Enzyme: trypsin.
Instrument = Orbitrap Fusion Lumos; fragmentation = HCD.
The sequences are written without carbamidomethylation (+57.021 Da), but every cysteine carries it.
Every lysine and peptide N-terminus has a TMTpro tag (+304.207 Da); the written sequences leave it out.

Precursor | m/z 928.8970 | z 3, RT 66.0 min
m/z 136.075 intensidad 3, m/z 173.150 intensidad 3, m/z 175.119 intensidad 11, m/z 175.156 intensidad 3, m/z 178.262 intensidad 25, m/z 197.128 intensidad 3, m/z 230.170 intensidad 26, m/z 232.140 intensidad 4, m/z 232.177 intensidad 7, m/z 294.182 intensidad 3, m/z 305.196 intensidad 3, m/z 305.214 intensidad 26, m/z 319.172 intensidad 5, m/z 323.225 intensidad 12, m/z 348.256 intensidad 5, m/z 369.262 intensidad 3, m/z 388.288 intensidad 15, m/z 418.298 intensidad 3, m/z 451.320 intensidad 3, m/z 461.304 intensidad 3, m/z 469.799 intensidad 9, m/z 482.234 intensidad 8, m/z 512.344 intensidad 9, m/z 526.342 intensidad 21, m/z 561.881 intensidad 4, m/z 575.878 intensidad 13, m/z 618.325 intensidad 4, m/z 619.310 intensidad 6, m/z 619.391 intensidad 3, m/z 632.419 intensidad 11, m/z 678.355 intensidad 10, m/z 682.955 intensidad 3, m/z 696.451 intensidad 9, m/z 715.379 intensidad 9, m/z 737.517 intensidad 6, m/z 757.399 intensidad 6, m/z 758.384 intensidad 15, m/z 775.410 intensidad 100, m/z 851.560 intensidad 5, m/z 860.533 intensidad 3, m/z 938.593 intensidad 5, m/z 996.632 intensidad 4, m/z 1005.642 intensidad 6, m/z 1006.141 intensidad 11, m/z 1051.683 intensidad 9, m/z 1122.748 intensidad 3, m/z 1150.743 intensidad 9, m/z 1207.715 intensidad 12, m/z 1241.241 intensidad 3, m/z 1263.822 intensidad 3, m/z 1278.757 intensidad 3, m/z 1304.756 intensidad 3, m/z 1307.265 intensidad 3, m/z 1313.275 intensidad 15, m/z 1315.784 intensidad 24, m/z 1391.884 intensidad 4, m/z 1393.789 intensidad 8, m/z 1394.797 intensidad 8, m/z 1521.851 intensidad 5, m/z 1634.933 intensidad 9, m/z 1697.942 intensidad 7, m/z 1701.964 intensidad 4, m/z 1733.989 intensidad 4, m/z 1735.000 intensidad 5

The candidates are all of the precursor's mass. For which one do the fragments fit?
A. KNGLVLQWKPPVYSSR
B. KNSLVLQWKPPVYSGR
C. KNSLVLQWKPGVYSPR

Option B. Series b and y, matched ions: 4 for A, 25 for B and 22 for C.

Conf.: confident, 99%
What each peak is:
| m/z | ion |
|---|---|
| 175.12 | y1 |
| 232.14 | y2 |
| 319.17 | y3 |
| 482.23 | y4 |
| 678.36 | y6 |
| 775.41 | y7 |
| 1207.72 | y8 |
| 1393.79 | y9 |
| 1521.85 | y10 |
| 1634.93 | y11 |
| 1733.99 | y12 |
| 737.52 | b1 |
| 369.26 | b1^2 |
| 851.56 | b2 |
| 938.59 | b3 |
| 469.80 | b3^2 |
| 1051.68 | b4 |
| 526.34 | b4^2 |
| 1150.74 | b5 |
| 575.88 | b5^2 |
| 1263.82 | b6 |
| 632.42 | b6^2 |
| 1391.88 | b7 |
| 696.45 | b7^2 |
| 1005.64 | b9^2 |
| 757.40 | y7-18 |
| 758.38 | y7-17 |
| 996.63 | b9-18^2 |
| 1122.75 | a5 |
| 197.13 | PV internal |
| 294.18 | PPV internal |
| 619.39 | WK internal |
| 860.53 | LQWK internal |
| 136.08 | Imm-Y |
| 305.21 | cleaved tag |
| 1006.14 | b9^2 isotope |
| 1394.80 | y9 isotope |
| 1735.00 | y12 isotope |